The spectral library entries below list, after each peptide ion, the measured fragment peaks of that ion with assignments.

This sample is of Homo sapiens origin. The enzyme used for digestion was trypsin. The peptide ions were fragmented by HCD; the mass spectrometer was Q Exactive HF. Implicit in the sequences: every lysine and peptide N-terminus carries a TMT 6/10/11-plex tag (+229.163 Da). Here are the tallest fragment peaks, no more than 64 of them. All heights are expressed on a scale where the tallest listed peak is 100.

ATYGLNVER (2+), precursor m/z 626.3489
102.0558; 7 [immonium E]
110.0720; 62
112.0877; 9 [immonium R-NH3]
116.0713; 7
136.0762; 9 [immonium Y]
155.0820; 4
158.0928; 11 [y_1-NH3]
173.1502; 4
175.1195; 86 [y_1]
175.1572; 8
182.0821; 7
187.1083; 19
188.1601; 9
215.1033; 20
215.6603; 10
230.1709; 100 [whole tag]
239.0950; 5
242.1511; 8
248.1677; 5
248.1810; 19
269.1253; 9
273.2132; 19 [a_1]
285.1559; 4 [GLN internal]
287.1363; 7 [y_2-NH3]
291.2236; 15
301.2079; 26 [b_1]
304.1624; 4 [y_2]
304.1950; 5
317.2038; 7
331.2195; 5
359.2135; 20
371.1911; 7
376.2763; 10
402.2557; 12 [b_2]
463.7586; 5
503.2694; 5
507.2625; 9
537.2563; 10
544.8197; 7
565.3198; 9 [b_3]
594.3552; 26
604.3387; 7
617.3451; 4 [precursor-H2O++]
617.8458; 4 [precursor-H2O++ isotope]
622.3418; 34 [b_4]
687.3812; 5 [y_6]
688.3762; 13
689.3765; 21
707.4311; 6 [a_5]
725.4072; 17
735.4272; 22 [b_5]
788.4467; 10
796.4420; 21
849.4697; 40 [b_6]
850.4615; 15
907.4724; 9
920.5429; 4 [a_7]
924.5043; 6
948.5333; 10 [b_7]
951.4917; 18 [y_8]
1022.5312; 11
1077.5684; 8
1093.5680; 18
1094.5698; 49
Match confidence: 99%

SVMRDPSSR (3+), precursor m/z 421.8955
104.0537; 16 [immonium M]
110.0719; 7
112.0876; 15 [immonium R-NH3]
115.0873; 12
116.0712; 7
157.0976; 4 [PS-CO internal]
158.0931; 10 [y_1-NH3]
175.1196; 24 [y_1]
177.0334; 18
185.0929; 6 [PS internal]
216.0147; 3
223.6225; 8 [y_4++]
227.1146; 3
230.1710; 26 [whole tag]
231.0442; 7
235.0212; 3
242.6121; 5
245.1258; 6 [y_2-NH3]
248.1816; 12
262.1506; 5 [y_2]
263.6172; 5
268.1239; 5
268.6251; 7
271.1233; 5
275.1560; 4
317.2033; 15 [b_1]
332.1561; 4 [y_3-NH3]
349.1846; 10 [y_3]
352.2107; 16 [b_4++]
359.2130; 9
361.2162; 6
373.7319; 32
376.2766; 6
384.6511; 14
388.2770; 9 [a_2]
409.7245; 52 [b_5++]
415.8912; 4 [precursor-H2O+++]
416.2272; 5 [precursor-H2O+++ isotope]
416.2719; 37 [b_2]
428.2267; 12 [y_4-H2O]
429.2077; 7 [y_4-NH3]
446.2372; 100 [y_4]
487.3076; 3
487.7688; 8
492.7634; 4 [b_7-H2O++]
501.7668; 6 [b_7++]
504.3347; 5
517.7572; 4
531.2871; 6
533.2977; 4
537.2559; 25
538.2589; 36
545.2802; 4 [b_8++]
547.3125; 15 [b_3]
553.7751; 8
554.2843; 12
561.2633; 4 [y_5]
564.3406; 8
589.3309; 4
661.3163; 7
663.3248; 4
686.3887; 6 [b_4-NH3]
801.4152; 9 [b_5-NH3]
831.3802; 3 [y_7-NH3]
Match confidence: 99%

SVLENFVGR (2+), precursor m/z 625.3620
102.0557; 15 [immonium E]
110.0720; 15
112.0876; 8 [immonium R-NH3]
120.0815; 37 [immonium F]
136.0761; 15
155.0820; 5
158.0933; 10 [y_1-NH3]
163.0759; 6
167.0557; 8
168.1024; 6
173.1505; 10
175.1197; 26 [y_1]
175.1568; 8
176.1600; 8
182.0817; 7
188.1608; 9
213.0877; 6
215.1144; 7 [y_2-NH3]
215.8924; 6
215.9059; 6
225.0433; 11
225.1601; 7
230.1709; 100 [whole tag]
232.1407; 7 [y_2]
239.0950; 14
241.0824; 5
248.1817; 26
255.1231; 16
273.2128; 16
291.2237; 29
299.0625; 5
317.2035; 14 [b_1]
331.2184; 6
335.1642; 12
359.2154; 10
361.2118; 5
371.1904; 49
376.2771; 13
416.2728; 10 [b_2]
422.2690; 5
440.2809; 19
458.2915; 73
458.3279; 6
529.3555; 8 [b_3]
537.2558; 13
577.7761; 8
587.3079; 5
592.3236; 12 [y_5]
594.4114; 9
607.3401; 7
616.3550; 9 [precursor-H2O++]
616.8574; 10 [precursor-H2O++ isotope]
648.3049; 6
658.4009; 15 [b_4]
772.4438; 28 [b_5]
834.4495; 7 [y_7]
859.0344; 9
891.5132; 7 [a_6]
919.5135; 13 [b_6]
933.5143; 6 [y_8]
1020.5461; 7
1075.5721; 7
1091.5861; 14
1092.5889; 39
Match confidence: 99%